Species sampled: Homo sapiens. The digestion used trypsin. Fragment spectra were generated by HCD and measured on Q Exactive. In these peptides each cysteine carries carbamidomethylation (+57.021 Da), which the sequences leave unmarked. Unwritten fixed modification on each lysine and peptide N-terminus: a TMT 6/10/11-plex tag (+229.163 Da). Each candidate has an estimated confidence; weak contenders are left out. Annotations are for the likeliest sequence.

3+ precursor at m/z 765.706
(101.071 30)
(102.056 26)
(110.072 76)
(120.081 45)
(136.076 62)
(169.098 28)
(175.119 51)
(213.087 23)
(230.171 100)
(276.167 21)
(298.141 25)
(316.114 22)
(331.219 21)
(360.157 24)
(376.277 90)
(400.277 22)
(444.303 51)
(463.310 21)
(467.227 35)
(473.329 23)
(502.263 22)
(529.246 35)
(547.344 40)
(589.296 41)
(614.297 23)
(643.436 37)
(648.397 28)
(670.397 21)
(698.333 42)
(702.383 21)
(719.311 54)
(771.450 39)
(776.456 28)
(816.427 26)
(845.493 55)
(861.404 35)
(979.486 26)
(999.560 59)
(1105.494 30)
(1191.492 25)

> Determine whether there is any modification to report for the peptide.
No, nothing to report.

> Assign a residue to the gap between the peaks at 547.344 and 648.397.
Observed difference: 101.053. Matching residue: threonine (T). Residue mass: 101.048.

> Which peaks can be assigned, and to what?
* 101.071 = Imm-Q
* 102.056 = Imm-E
* 110.072 = Imm-H
* 120.081 = Imm-F
* 136.076 = Imm-Y
* 175.119 = y1
* 230.171 = intact tag
* 360.157 = y5^2
* 400.277 = b2
* 467.227 = y3
* 547.344 = b3
* 648.397 = b4
* 719.311 = y5
* 776.456 = b5
* 1191.492 = y9

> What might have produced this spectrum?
{"LGFTQSQIDEIDHDYER": 0.99}

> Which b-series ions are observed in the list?
b2, b3, b4 and b5.

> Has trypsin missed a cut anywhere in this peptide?
None were missed.

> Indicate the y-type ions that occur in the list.
y1, y3, y5 and y9.